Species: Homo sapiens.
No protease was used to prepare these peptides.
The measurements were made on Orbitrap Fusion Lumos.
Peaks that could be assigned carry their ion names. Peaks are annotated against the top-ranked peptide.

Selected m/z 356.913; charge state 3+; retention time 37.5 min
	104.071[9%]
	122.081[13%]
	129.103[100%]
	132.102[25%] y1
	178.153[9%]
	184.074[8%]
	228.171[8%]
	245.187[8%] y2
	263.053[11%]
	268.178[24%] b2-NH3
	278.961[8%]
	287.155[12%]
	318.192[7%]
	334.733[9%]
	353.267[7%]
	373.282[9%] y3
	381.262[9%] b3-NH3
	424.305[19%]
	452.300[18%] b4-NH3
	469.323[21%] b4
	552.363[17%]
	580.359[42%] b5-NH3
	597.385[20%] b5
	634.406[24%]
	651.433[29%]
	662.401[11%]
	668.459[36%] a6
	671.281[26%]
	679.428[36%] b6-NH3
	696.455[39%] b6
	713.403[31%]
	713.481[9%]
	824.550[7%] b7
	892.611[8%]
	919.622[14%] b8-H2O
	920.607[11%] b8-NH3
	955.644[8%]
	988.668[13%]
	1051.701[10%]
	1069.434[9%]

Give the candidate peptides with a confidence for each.
KRLAQVKLL 0.99

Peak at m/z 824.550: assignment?
That's b7 at m/z 824.550, in other words the first 7 residues (KRLAQVK), charge 1+.